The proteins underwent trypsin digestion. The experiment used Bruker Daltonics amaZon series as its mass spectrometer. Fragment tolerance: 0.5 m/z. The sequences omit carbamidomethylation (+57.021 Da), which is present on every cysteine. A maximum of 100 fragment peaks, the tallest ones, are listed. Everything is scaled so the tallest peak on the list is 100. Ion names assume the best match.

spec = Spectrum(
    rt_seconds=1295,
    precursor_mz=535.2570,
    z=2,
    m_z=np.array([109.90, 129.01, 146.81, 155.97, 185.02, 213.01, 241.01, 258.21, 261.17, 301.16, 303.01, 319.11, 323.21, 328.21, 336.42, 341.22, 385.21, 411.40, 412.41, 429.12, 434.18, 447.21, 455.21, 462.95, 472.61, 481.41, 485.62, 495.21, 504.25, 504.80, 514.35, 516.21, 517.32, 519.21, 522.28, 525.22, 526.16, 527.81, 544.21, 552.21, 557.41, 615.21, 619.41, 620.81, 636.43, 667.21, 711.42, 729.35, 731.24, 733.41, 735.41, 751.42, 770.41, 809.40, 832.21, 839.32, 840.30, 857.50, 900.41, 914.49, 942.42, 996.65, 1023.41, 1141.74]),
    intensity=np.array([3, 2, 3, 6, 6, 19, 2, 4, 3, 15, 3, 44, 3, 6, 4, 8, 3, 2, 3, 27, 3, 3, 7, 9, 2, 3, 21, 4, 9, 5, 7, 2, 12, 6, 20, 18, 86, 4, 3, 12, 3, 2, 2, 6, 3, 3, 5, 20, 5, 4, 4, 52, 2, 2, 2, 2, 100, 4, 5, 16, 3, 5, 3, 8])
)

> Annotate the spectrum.
840.30: y7-NH3, 526.16: prec-H2O^2, 751.42: b7, 319.11: y2, 429.12: y7^2, 485.62: y8^2, 729.35: y6, 213.01: b2, 914.49: b8, 301.16: y2-H2O, 341.22: b3, 155.97: y1, 857.50: y7, 733.41: b7-H2O, 323.21: b3-H2O, 434.18: y3, 481.41: b5-H2O, 636.43: b6, 619.41: b6-NH3, 839.32: y7-H2O

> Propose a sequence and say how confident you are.
* VIQGTHDYH, very high, 99%

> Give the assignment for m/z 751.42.
Ion b7 is the peak at m/z 751.42: the first 7 residues (VIQGTHD), charge 1+.